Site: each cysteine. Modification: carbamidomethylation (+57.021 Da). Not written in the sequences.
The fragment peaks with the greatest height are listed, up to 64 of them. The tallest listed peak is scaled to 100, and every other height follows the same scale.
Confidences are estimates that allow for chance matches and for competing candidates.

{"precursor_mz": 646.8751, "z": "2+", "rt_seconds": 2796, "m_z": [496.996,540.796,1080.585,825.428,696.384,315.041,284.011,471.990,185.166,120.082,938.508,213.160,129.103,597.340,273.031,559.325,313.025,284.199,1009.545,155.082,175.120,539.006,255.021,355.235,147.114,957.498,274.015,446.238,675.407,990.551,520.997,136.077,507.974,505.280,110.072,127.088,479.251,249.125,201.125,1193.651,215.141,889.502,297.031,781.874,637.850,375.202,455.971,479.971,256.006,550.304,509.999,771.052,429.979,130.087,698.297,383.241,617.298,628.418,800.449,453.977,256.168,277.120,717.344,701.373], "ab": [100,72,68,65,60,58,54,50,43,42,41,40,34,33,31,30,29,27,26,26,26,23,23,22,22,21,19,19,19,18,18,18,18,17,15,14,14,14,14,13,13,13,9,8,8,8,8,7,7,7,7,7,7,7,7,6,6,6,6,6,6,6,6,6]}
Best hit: VLAALEHLAAER (high, 99%)
Chemical formula: C57H97N17O17 | Intensity explained: 43% | Neutral mass: 1291.736 Da | Residues the ladder does not order: A10-E11
Peak identities: H immonium = 110.072 | y1 = 175.120 | a2 = 185.166 | b2 = 213.160 | LAA internal = 256.168 | b3 = 284.199 | b4 = 355.235 | y3 = 375.202 | y4 = 446.238 | y9++ = 505.280 | y10++ = 540.796 | y5 = 559.325 | y11++ = 597.340 | y6 = 696.384 | y7 = 825.428 | y8 = 938.508 | y9 = 1009.545 | y10 = 1080.585 | y11 = 1193.651

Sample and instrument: The sample material stems from Homo sapiens. Fragmentation technique: HCD.